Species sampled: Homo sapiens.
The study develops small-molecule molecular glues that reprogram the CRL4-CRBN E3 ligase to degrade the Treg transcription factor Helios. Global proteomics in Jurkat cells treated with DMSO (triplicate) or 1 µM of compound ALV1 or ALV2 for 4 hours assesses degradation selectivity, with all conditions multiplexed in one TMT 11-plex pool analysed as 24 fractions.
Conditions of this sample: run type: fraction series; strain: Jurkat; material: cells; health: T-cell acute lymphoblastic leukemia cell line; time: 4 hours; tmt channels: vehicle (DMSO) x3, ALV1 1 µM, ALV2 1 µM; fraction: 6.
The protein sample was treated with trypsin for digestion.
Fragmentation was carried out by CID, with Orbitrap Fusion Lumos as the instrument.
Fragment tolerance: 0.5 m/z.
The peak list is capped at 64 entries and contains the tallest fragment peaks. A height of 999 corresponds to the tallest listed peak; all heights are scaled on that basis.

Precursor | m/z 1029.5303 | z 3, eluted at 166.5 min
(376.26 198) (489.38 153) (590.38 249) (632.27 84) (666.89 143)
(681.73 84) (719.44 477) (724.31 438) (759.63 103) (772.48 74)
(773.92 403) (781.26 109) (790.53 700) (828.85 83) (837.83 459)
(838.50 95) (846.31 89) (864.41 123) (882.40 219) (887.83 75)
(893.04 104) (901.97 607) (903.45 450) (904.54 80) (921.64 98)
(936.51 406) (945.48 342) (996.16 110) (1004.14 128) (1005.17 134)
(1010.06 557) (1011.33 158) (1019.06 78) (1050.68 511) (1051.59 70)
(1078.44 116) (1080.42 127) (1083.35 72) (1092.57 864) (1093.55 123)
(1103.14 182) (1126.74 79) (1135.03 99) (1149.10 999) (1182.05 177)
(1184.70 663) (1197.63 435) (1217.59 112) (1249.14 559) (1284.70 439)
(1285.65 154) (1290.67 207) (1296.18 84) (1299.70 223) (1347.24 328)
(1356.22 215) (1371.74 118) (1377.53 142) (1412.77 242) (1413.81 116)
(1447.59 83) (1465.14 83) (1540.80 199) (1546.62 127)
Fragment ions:
- 376.26: y1
- 489.38: y2
- 590.38: y3
- 719.44: y4
- 790.53: y5
- 903.45: y6
- 1050.68: y7
- 1197.63: y8
- 1284.70: y9
- 1412.77: y10
- 1540.80: y11
- 1004.14: y15²⁺
- 1103.14: y17²⁺
- 1371.74: y22²⁺
- 781.26: b5
- 882.40: b6
- 1080.42: b8
- 1217.59: b9
- 666.89: b10²⁺
- 1447.59: b11
- 724.31: b11²⁺
- 1546.62: b12
- 773.92: b12²⁺
- 837.83: b13²⁺
- 901.97: b14²⁺
- 945.48: b15²⁺
- 1019.06: b16²⁺
- 1092.57: b17²⁺
- 1149.10: b18²⁺
- 1184.70: b19²⁺
- 1249.14: b20²⁺
- 1299.70: b21²⁺
- 1356.22: b22²⁺
- 772.48: y5-H2O
- 864.41: b6-H2O
- 828.85: b13-H2O²⁺
- 893.04: b14-H2O²⁺
- 936.51: b15-H2O²⁺
- 1010.06: b16-H2O²⁺
- 1083.35: b17-H2O²⁺
- 1290.67: b21-H2O²⁺
- 1347.24: b22-H2O²⁺
- 904.54: y6 isotope
- 1051.59: y7 isotope
- 1285.65: y9 isotope
- 1413.81: y10 isotope
Leading candidate: [+229.1629]-DVYSSTPTHDDVQQSFFLAETLK[+229.1629]
Reliability: very strong
Next best: nothing close
Mods: a TMT 6/10/11-plex tag on the N-terminus and a TMT 6/10/11-plex tag on K23
Chemical formula: C133[13C]8H214N30[15N]2O45
Theoretical neutral mass: 3085.5650 Da
Precursor error: +1.3 ppm
Share of listed intensity explained: 88%
Bonds covered: 18 of 22
Observed mass: 3085.569 Da
Stretches of unproven order: V2-S5, P7-T8